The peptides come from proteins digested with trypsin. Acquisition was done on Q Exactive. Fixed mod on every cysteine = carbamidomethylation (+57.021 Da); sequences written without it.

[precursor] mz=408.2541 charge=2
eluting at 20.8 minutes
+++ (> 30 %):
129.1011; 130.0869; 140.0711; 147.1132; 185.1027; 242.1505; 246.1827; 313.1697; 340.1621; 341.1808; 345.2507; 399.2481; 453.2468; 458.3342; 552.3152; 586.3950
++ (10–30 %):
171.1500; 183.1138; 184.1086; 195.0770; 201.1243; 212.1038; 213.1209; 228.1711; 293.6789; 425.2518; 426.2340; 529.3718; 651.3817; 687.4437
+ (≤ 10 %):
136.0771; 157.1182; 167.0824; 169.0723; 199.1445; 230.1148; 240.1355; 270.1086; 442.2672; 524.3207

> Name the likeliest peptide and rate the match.
QTGAIVVK
Probability correct: 99%

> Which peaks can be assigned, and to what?
ion	m/z
y_1	147.11
y_2	246.18
y_3	345.25
y_4	458.33
y_5	529.37
y_6	586.40
y_7	687.44
b_2	230.11
y_1-H2O	129.10
y_1-NH3	130.09
y_2-H2O	228.17
b_2-H2O	212.10
b_3-NH3	270.11
b_4-H2O	340.16
b_5-H2O	453.25
b_6-H2O	552.32
b_7-H2O	651.38
prec-H2O^2	399.25
VV-CO internal	171.15
VV internal	199.14
GAI internal	242.15